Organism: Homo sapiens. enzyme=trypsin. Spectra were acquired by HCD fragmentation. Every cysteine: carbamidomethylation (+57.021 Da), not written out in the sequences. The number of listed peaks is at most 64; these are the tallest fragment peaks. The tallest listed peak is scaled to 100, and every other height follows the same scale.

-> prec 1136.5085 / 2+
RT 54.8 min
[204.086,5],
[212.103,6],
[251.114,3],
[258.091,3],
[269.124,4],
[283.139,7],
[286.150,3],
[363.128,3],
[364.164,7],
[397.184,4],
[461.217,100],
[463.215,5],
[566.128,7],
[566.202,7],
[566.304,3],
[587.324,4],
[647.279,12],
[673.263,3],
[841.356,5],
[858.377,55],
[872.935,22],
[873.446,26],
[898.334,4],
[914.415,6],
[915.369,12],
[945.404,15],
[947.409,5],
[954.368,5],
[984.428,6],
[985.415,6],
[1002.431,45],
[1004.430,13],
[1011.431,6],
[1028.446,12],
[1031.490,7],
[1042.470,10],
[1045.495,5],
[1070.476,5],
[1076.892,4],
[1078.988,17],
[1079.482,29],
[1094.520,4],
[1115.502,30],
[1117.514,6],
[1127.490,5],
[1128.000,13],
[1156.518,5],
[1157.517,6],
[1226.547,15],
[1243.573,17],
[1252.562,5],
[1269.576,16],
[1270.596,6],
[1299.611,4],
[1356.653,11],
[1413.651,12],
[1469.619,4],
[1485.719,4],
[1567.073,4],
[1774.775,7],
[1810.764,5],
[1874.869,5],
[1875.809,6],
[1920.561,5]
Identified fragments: {"364.164": "y3 +CGK", "461.217": "y4 +P", "647.279": "y6 +GE", "858.377": "y8 +PN", "945.404": "y9 +S", "1002.431": "y10 +G", "1115.502": "y11 +L", "1243.573": "y12 +Q", "1356.653": "y13 +L", "1078.988": "y20++", "212.103": "b2 +NP", "269.124": "b3 +G", "397.184": "b4 +Q", "915.369": "b8", "1028.446": "b9 +L", "1156.518": "b10 +Q", "1269.576": "b11 +L", "1413.651": "b13 +GS", "841.356": "y8-NH3", "984.428": "y10-H2O", "985.415": "y10-NH3", "1226.547": "y12-NH3", "1070.476": "y20-NH3++", "251.114": "b3-H2O", "898.334": "b8-NH3", "1011.431": "b9-NH3", "1252.562": "b11-NH3", "1127.490": "parent-NH3++", "258.091": "int. PC", "283.139": "int. PGQ", "673.263": "int. PGQTCE", "1079.482": "y20++ 13C", "1128.000": "parent-NH3++ 13C", "1157.517": "b10 13C"}
Putative IDs:
* NPGQTCEQLQLGSPNGEPCGK isolated at M+1 (good, 90%)
Share of listed intensity explained: 72%; Cleavages seen: 13 of 20; Source protein: Integrin alpha-4 (ITGA4, P13612); Residues: 96-116; Species: Homo sapiens; Measured neutral mass: 2271.002 Da (M+1 peak); Order not shown by the fragments: T5-Q8, P14-N15, G16-E17, C19-K21